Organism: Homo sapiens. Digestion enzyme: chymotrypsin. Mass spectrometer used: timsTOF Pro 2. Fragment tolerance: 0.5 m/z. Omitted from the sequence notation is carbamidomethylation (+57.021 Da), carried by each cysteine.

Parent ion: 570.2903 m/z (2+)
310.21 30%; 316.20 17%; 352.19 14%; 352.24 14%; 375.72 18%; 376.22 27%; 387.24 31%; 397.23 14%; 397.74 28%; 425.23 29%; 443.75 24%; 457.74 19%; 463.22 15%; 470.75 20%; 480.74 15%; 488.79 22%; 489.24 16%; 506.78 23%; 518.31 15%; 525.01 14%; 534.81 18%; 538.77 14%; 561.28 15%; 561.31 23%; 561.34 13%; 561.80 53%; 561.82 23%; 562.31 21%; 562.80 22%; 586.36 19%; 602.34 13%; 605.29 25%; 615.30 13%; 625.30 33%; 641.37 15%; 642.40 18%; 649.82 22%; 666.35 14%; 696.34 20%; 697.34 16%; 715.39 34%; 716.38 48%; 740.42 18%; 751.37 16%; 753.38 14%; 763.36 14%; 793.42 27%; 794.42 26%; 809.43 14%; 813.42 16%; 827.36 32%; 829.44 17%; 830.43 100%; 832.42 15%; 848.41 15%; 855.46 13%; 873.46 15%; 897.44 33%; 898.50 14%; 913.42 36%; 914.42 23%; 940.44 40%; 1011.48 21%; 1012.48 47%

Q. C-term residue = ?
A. Tyrosine (Y)

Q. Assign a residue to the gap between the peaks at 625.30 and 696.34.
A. A difference of 71.04 is observed; it matches alanine (A), residue mass 71.04.

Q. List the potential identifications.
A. KALMAAEDKY
Match confidence: 99%

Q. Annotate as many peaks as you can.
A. y2 +KY = 310.21 | y3 +D = 425.23 | y5 +AE = 625.30 | y6 +A = 696.34 | y7 +M = 827.36 | y8 +L = 940.44 | y9 +A = 1011.48 | b6 = 586.36 | b7 +E = 715.39 | b8 +D = 830.43 | b8-NH3 = 813.42 | p-H2O++ = 561.31